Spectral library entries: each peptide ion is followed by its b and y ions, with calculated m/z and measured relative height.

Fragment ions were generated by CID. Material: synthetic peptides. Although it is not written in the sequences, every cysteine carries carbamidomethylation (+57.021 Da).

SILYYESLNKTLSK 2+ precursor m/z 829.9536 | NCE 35
'234.145': 20 y2
'314.207': 140 b3
'347.229': 50 y3
'445.769': 10 y8^2+
'448.277': 140 y4
'477.271': 70 b4
'510.290': 30 y9^2+
'576.372': 60 y5
'591.822': 180 y10^2+
'640.334': 40 b5
'656.843': 40 b11^2+
'673.354': 649 y11^2+
'690.414': 210 y6
'729.896': 999 y12^2+
'769.377': 50 b6
'786.438': 70 y13^2+
'803.499': 180 y7
'856.409': 30 b7
'890.531': 519 y8
'969.493': 20 b8
'1019.573': 579 y9
'1083.536': 30 b9
'1182.636': 769 y10
'1211.631': 30 b10
'1312.678': 130 b11
'1345.700': 310 y11
'1425.762': 170 b12
'1458.784': 110 y12
'1512.794': 70 b13

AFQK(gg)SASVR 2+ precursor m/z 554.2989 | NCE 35
'175.119': 80 y1
'219.113': 110 b2
'260.148': 10 y5^2+
'274.187': 100 y2
'347.171': 80 b3
'361.219': 340 y3
'381.217': 20 y6^2+
'417.709': 20 b7^2+
'432.257': 280 y4
'445.246': 440 y7^2+
'467.243': 10 b8^2+
'519.289': 999 y5
'589.309': 330 b4
'676.341': 140 b5
'747.378': 150 b6
'761.426': 480 y6
'834.410': 70 b7
'889.485': 160 y7
'933.479': 110 b8

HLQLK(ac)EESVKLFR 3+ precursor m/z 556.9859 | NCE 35
'175.119': 20 y1
'251.150': 330 b2
'282.187': 40 y4^2+
'322.187': 90 y2
'331.721': 60 y5^2+
'375.237': 200 y6^2+
'379.209': 50 b3
'396.224': 30 b6^2+
'435.271': 290 y3
'439.758': 220 y7^2+
'460.745': 30 b7^2+
'492.293': 110 b4
'504.280': 120 y8^2+
'563.366': 270 y4
'589.332': 160 y9^2+
'645.874': 340 y10^2+
'662.398': 310 b5
'674.385': 30 b11^2+
'709.904': 999 y11^2+
'747.919': 30 b12^2+
'749.467': 210 y6
'766.446': 809 y12^2+
'791.441': 230 b6
'878.509': 110 y7
'920.484': 120 b7
'1007.516': 180 b8
'1106.584': 60 b9
'1177.658': 40 y9
'1290.742': 20 y10

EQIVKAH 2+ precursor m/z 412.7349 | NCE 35
'156.077': 519 y1
'227.114': 210 y2
'258.108': 310 b2
'284.184': 180 y5^2+
'299.682': 20 b5^2+
'335.200': 20 b6^2+
'348.214': 210 y6^2+
'355.209': 809 y3
'371.193': 170 b3
'454.277': 779 y4
'470.261': 80 b4
'567.361': 999 y5
'598.356': 20 b5
'669.393': 180 b6

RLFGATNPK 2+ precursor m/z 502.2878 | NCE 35
'147.113': 20 y1
'244.166': 450 y2
'270.192': 20 b2
'323.687': 10 b6^2+
'358.208': 50 y3
'380.709': 10 b7^2+
'417.261': 40 b3
'424.237': 30 y8^2+
'429.235': 30 b8^2+
'459.256': 20 y4
'474.282': 40 b4
'545.319': 130 b5
'587.315': 30 y6
'646.367': 160 b6
'734.383': 40 y7
'760.410': 999 b7
'847.467': 60 y8
'857.463': 10 b8

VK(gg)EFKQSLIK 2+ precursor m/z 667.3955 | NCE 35
'260.197': 110 y2
'342.214': 170 b2
'373.281': 50 y3
'437.743': 30 b6^2+
'460.313': 170 y4
'471.256': 220 b3
'481.259': 50 b7^2+
'496.792': 20 y8^2+
'537.801': 280 b8^2+
'588.372': 200 y5
'594.343': 240 b9^2+
'618.325': 859 b4
'716.466': 190 y6
'746.420': 80 b5
'863.535': 440 y7
'874.478': 90 b6
'961.510': 80 b7
'992.578': 999 y8
'1074.594': 410 b8
'1187.678': 470 b9

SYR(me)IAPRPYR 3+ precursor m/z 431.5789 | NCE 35
'175.119': 360 y1
'211.113': 20 b3^2+
'218.121': 100 y3^2+
'251.103': 100 b2
'267.655': 40 b4^2+
'296.172': 60 y4^2+
'303.174': 150 b5^2+
'338.182': 90 y2
'344.698': 240 y5^2+
'351.700': 110 b6^2+
'380.217': 509 y6^2+
'421.219': 999 b3
'435.235': 310 y3
'436.759': 659 y7^2+
'478.277': 70 b8^2+
'521.817': 60 y8^2+
'534.303': 160 b4
'559.809': 709 b9^2+
'591.336': 270 y4
'603.349': 60 y9^2+
'605.341': 699 b5
'688.389': 30 y5
'702.393': 20 b6
'759.426': 20 y6

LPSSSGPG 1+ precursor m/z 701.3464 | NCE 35
'211.144': 80 b2
'230.114': 110 y3
'298.176': 110 b3
'317.146': 130 y4
'385.208': 120 b4
'404.178': 120 y5
'472.240': 330 b5
'491.210': 150 y6
'529.262': 999 b6
'588.262': 809 y7
'626.314': 80 b7

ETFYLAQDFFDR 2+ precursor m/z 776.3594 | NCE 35
'290.146': 60 y2
'378.166': 40 b3
'437.214': 150 y3
'541.229': 70 b4
'584.283': 150 y4
'587.780': 70 y9^2+
'654.313': 160 b5
'661.314': 210 y10^2+
'699.310': 360 y5
'711.838': 20 y11^2+
'725.350': 120 b6
'827.368': 500 y6
'853.409': 80 b7
'898.405': 999 y7
'968.436': 50 b8
'1011.489': 440 y8
'1115.504': 40 b9
'1174.553': 150 y9
'1262.573': 30 b10
'1321.621': 40 y10
'1377.600': 20 b11

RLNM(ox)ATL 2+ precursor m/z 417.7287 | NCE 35
'132.102': 192 y1
'233.150': 154 y2
'304.187': 38 y3
'352.181': 960 b6^2+
'531.271': 77 b4
'602.308': 269 b5
'703.356': 999 b6

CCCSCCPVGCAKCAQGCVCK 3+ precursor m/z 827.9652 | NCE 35
'307.143': 20 y2
'321.069': 70 b2
'481.099': 50 b3
'491.699': 10 y8^2+
'555.746': 40 y9^2+
'566.242': 20 y4
'568.131': 30 b4
'591.265': 70 y10^2+
'623.264': 80 y5
'671.280': 70 y11^2+
'699.791': 460 y12^2+
'728.162': 40 b5
'749.325': 40 y13^2+
'751.323': 40 y6
'797.852': 559 y14^2+
'822.360': 20 y7
'866.286': 20 b14^2+
'877.867': 280 y15^2+
'888.193': 50 b6
'930.316': 30 b15^2+
'957.882': 280 y16^2+
'958.826': 30 b16^2+
'982.390': 90 y8
'985.245': 10 b7
'1001.398': 539 y17^2+
'1038.842': 20 b17^2+
'1081.413': 999 y18^2+
'1084.314': 90 b8
'1088.376': 20 b18^2+
'1110.485': 40 y9
'1141.335': 10 b9
'1161.429': 50 y19^2+
'1168.391': 50 b19^2+
'1181.522': 20 y10
'1301.366': 10 b10
'1372.403': 20 b11
'1398.574': 40 y12

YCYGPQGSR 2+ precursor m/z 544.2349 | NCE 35
'262.151': 10 y2
'319.172': 90 y3
'324.101': 390 b2
'382.688': 20 y7^2+
'462.703': 120 y8^2+
'487.165': 110 b3
'601.305': 420 y6
'764.369': 999 y7
'769.297': 60 b6
'924.399': 20 y8

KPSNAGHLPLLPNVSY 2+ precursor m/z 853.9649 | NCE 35
'498.267': 20 b5
'508.288': 20 b10^2+
'555.289': 10 b6
'564.830': 50 b11^2+
'579.277': 480 y5
'613.356': 20 b12^2+
'670.378': 110 b13^2+
'692.347': 170 b7
'697.875': 20 y13^2+
'719.912': 599 b14^2+
'741.391': 10 y14^2+
'763.428': 190 b15^2+
'789.917': 40 y15^2+
'805.432': 450 b8
'902.484': 360 b9
'1015.568': 200 b10
'1128.652': 999 b11
'1152.641': 10 y10
'1209.663': 20 y11
'1394.743': 20 y13
'1481.775': 30 y14

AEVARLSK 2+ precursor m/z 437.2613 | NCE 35
'147.113': 82 y1
'201.087': 449 b2
'234.145': 82 y2
'252.169': 10 y4^2+
'300.155': 92 b3
'337.221': 999 y6^2+
'347.229': 61 y3
'364.208': 31 b7^2+
'371.193': 20 b4
'401.743': 265 y7^2+
'503.330': 122 y4
'527.294': 143 b5
'574.367': 510 y5
'640.378': 173 b6
'673.436': 816 y6
'727.410': 367 b7
'802.478': 10 y7